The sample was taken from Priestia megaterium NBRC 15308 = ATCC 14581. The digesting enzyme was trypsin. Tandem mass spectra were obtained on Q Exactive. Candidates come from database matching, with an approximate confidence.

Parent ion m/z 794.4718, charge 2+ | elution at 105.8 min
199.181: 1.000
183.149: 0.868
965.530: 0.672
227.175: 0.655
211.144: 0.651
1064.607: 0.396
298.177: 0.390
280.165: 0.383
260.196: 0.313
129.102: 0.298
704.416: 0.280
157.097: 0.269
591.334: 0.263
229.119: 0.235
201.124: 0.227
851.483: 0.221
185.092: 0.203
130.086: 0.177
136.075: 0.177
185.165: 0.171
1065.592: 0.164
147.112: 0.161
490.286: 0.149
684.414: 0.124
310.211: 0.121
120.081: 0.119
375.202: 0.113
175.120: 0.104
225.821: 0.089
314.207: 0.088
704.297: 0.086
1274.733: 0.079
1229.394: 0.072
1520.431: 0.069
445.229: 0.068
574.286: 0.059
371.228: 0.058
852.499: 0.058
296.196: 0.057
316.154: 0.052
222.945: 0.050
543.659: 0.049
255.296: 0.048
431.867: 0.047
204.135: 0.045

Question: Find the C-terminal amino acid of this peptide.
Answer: K, that is, lysine.

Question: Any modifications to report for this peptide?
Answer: None.

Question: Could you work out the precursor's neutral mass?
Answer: That works out to 1586.929 Da: (m/z − 1.00728) × 2.

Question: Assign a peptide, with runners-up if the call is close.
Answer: LLSPLVNFLTTELK [99%]

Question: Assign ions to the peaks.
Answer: 199.18 -> a(2) | 183.15 -> PL-CO internal | 965.53 -> y(8) | 227.18 -> b(2) | 211.14 -> PL internal | 1064.61 -> y(9) | 298.18 -> LSP internal | 280.17 -> LSP-H2O internal | 260.20 -> y(2) | 129.10 -> y(1)-H2O | 704.42 -> y(6) | 157.10 -> SP-CO internal | 591.33 -> y(5) | 201.12 -> LS internal | 851.48 -> y(7) | 185.09 -> SP internal | 130.09 -> y(1)-NH3 | 147.11 -> y(1) | 490.29 -> y(4) | 310.21 -> PLV internal | 120.08 -> imm. F | 375.20 -> NFL internal | 314.21 -> b(3) | 1274.73 -> y(11) | 445.23 -> LTTE internal | 371.23 -> y(3)-H2O | 296.20 -> b(3)-H2O

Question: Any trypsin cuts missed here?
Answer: Count: 0.

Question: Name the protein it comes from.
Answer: DNA translocase ftsK (ftsK, A0A0B6AF15), residues 189 to 202.

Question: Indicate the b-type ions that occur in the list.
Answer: b2 and b3.

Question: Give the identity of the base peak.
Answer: The ion observed at m/z 199.181 is a(2). It represents the first 2 residues (LL), charge 1+, minus CO.